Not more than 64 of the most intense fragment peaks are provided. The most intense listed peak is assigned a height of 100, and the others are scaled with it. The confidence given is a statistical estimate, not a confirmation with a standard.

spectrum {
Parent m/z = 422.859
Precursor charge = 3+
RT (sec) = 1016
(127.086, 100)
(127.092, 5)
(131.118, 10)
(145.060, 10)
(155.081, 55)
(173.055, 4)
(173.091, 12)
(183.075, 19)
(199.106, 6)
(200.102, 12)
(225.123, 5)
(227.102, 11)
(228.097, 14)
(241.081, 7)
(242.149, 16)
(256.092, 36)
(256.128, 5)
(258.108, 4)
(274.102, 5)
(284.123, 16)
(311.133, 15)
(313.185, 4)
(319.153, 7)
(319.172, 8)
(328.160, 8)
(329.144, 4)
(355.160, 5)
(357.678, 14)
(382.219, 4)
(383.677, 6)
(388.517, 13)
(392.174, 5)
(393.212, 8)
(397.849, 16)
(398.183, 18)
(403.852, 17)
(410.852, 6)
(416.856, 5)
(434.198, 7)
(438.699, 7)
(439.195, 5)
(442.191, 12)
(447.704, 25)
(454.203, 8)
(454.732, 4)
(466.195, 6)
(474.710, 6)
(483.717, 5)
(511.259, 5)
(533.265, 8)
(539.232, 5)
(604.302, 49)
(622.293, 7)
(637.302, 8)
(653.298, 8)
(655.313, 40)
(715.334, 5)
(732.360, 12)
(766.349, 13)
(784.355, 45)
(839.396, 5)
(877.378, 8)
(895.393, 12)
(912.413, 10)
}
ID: GPEAQEGRPAES[Dehydrated]G 0.55; else GPEAQEGRPAE[Dehydrated]SG 0.30; else anything else 0.15
Protein's organism: Nitrososphaera viennensis
Measured neutral mass: 1265.555 Da
Marked peaks, taking the likeliest candidate: 127.09 a2 | 145.06 y2 | 155.08 b2 | 199.11 int(PE-CO) | 200.10 int(AQ) | 227.10 int(PE) | 256.09 y3-H2O | 256.13 a3 | 258.11 int(QE) | 274.10 y3 | 284.12 b3 | 311.13 int(EAQ-H2O) | 319.15 y7-H2O^2 | 328.16 y7^2 | 329.14 int(EAQ) | 355.16 b4 | 382.22 int(GRPA) | 383.68 y8-H2O^2 | 403.85 y12^3 | 416.86 p-H2O^3 | 442.19 y5 | 447.70 y9-H2O^2 | 466.20 b5-NH3 | 483.72 y10-NH3^2 | 637.30 y7-H2O | 655.31 y7 | 766.35 y8-H2O | 784.36 y8 | 895.39 y9-NH3 | 912.41 y9

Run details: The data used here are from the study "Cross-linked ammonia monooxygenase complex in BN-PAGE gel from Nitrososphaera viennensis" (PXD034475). Sample origin: Nitrososphaera viennensis EN76. Experimental condition: strain: EN76; material: membrane protein complex (ammonia monooxygenase band); treatment: DSSO cross-linking; medium: freshwater medium with ammonium chloride and pyruvate, continuous culture; extract: DDM membrane extract, BN-PAGE band 7. Peptides were produced with trypsin as the protease. Setup: Q Exactive HF, HCD.